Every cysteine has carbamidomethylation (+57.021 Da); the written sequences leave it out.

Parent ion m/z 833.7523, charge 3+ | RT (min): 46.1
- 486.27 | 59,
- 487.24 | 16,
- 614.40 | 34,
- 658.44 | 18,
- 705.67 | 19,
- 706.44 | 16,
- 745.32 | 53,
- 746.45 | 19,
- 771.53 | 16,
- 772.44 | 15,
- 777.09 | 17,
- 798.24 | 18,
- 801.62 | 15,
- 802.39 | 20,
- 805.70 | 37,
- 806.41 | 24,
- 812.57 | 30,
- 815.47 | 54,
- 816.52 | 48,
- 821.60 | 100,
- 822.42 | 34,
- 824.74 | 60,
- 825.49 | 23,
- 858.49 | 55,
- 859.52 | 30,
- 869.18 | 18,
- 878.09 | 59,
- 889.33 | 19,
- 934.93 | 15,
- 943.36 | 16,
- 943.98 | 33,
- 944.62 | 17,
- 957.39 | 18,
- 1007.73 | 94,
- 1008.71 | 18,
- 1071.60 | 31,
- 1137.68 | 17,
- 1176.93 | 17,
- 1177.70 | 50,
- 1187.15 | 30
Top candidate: HLSDYCIGPNASINVIMQPLEK - 0.90
Mods: only the fixed ones; Molecular formula: C109H175N29O34S2; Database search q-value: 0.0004; Observed mass: 2498.235 Da; Order not fixed by the main ion series: H1-I7, G8-S12, P19-E21
Annotation: 821.60 [b15²⁺], 1007.73 [b18²⁺], 486.27 [y4], 878.09 [b16²⁺], 858.49 [y7], 745.32 [y6], 805.70 [y15²⁺], 614.40 [y5], 1071.60 [y9], 859.52 [y7 13C], 812.57 [b15-H2O²⁺], 889.33 [b7], 746.45 [y6 13C], 957.39 [y8], 658.44 [b12²⁺], 1176.93 [b21²⁺], 943.36 [b17²⁺], 487.24 [y4 13C], 934.93 [b17-NH3²⁺ or b17-H2O²⁺]

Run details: Recorded for this sample: run type: standard; material: synthetic tryptic peptide pool. MS instrument: Orbitrap Fusion ETD | fragmentation: CID. Fragment tolerance: 0.5 m/z. Source: synthetic peptides.